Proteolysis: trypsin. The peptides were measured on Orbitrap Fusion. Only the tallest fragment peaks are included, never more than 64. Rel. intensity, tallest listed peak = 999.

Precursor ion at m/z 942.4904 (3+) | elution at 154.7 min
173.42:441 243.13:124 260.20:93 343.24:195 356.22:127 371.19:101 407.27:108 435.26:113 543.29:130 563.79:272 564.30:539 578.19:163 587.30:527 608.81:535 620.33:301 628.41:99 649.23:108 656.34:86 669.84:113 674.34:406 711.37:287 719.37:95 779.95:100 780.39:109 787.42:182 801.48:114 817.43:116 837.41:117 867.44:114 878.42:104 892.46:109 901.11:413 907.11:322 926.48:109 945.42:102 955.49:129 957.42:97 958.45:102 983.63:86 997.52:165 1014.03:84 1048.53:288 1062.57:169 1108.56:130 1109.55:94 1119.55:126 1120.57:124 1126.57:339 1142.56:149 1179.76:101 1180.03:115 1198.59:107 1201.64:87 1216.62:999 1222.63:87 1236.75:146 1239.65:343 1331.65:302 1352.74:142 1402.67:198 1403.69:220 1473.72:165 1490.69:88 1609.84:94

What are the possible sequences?
* EKGLDNNLLELIAADPAFNLSPDDLK (prob. 99%)

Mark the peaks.
* 260.20 = y2
* 587.30 = y5
* 674.34 = y6
* 787.42 = y7
* 1048.53 = y9
* 1119.55 = y10
* 1216.62 = y11
* 608.81 = y11++
* 1331.65 = y12
* 1402.67 = y13
* 1473.72 = y14
* 997.52 = b9
* 1126.57 = b10
* 563.79 = b10++
* 1239.65 = b11
* 620.33 = b11++
* 1352.74 = b12
* 1609.84 = b15
* 1198.59 = y11-H2O
* 1108.56 = b10-H2O
* 1109.55 = b10-NH3
* 1222.63 = b11-NH3
* 243.13 = internal-LE
* 356.22 = internal-LLE
* 543.29 = internal-PAFNL
* 1403.69 = y13 iso1

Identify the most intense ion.
That peak, m/z 1216.62, is y11: the last 11 residues (PAFNLSPDDLK), charge 1+.